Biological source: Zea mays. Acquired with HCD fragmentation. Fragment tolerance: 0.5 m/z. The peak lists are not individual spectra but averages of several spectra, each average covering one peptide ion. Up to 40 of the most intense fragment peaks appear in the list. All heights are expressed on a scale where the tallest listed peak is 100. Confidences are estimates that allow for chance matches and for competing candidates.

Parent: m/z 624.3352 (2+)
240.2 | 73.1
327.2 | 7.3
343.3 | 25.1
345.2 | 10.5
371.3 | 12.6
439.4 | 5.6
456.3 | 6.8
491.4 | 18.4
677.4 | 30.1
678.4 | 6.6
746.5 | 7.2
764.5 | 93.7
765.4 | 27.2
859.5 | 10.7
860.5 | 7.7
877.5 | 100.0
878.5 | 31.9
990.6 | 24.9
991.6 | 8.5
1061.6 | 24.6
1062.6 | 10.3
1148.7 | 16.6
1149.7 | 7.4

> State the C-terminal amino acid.
Residue: lysine (K).

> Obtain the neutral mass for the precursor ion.
The calculation (m/z − 1.00728) × 2 returns 1246.656 Da.

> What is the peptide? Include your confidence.
VSAILSWENTK (0.99)

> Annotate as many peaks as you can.
b3-H2O (240.2) | a4 (343.3) | y3-NH3 (345.2) | b4 (371.3) | y7 2+ (439.4) | a5 (456.3) | y4 (491.4) | y5 (677.4) | y5 isotope (678.4) | y6-H2O (746.5) | y6 (764.5) | y6 isotope (765.4) | y7-H2O (859.5) | y7 (877.5) | y7 isotope (878.5) | y8 (990.6) | y8 isotope (991.6) | y9 (1061.6) | y9 isotope (1062.6) | y10 (1148.7) | y10 isotope (1149.7)